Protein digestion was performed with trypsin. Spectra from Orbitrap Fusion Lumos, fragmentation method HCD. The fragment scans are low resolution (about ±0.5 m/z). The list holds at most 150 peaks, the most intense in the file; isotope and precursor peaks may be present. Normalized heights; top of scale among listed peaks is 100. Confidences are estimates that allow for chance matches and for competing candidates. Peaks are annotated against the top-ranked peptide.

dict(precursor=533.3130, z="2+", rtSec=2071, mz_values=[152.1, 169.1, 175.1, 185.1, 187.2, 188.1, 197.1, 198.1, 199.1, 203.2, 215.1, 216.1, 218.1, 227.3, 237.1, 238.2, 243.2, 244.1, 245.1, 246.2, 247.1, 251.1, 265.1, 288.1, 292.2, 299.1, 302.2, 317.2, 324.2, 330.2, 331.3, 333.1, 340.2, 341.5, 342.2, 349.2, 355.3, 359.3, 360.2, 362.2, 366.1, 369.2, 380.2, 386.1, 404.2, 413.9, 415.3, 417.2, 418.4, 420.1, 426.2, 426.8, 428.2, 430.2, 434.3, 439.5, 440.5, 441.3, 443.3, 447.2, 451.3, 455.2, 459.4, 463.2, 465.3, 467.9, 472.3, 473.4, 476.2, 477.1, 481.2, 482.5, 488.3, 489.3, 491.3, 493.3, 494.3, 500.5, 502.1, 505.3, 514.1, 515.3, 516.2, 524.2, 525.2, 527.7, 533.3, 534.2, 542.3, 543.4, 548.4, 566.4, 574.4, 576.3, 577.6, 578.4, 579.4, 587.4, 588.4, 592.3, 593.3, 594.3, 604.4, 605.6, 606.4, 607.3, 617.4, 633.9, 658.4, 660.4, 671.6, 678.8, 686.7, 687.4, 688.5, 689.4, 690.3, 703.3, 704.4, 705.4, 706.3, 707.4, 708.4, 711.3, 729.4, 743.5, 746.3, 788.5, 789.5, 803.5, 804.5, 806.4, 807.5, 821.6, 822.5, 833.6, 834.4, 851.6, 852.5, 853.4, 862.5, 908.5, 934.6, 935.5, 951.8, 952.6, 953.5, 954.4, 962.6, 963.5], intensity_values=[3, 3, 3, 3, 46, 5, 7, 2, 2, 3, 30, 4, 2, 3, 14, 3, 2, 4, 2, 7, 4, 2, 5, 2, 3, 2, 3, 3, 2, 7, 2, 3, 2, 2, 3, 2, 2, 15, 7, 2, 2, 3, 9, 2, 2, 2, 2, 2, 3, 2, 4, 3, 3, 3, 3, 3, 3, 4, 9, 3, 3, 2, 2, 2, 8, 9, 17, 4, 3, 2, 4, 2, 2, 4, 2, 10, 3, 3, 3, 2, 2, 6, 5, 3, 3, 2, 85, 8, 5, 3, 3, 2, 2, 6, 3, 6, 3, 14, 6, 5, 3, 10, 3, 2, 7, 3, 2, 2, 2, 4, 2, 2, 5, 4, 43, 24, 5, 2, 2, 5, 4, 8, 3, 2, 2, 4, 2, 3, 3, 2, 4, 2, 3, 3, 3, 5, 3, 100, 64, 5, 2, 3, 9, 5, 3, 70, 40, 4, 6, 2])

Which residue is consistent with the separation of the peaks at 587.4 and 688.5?
A gap of 101.1 fits threonine (T), residue mass 101.0.

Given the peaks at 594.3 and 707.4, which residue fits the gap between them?
The interval measures 113.1 and matches leucine or isoleucine (L/I), residue mass 113.1.

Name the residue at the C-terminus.
Lysine, symbol K.

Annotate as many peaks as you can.
| m/z | ion |
|---|---|
| 851.6 | y7 |
| 952.6 | y8 |
| 852.5 | y7 13C |
| 187.2 | a2 |
| 688.5 | y6 |
| 953.5 | y8 13C |
| 215.1 | b2 |
| 472.3 | y4 |
| 359.3 | y3 |
| 587.4 | y5 |
| 237.1 | y4++ |
| 594.3 | b5 |
| 467.9 | y8-H2O++ |
| 934.6 | y8-H2O |
| 707.4 | b6 |
| 246.2 | y2 |
| 197.1 | b2-H2O |
| 588.4 | y5 13C |
| 576.3 | b5-H2O |
| 473.4 | y4 13C |
| 708.4 | b6 13C |

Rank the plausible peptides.
  ITYTDILVK (99%)

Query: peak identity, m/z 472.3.
m/z 472.3 is y4: the last 4 residues (ILVK), charge 1+.

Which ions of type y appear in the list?
y2, y3, y4, y5, y6, y7 and y8.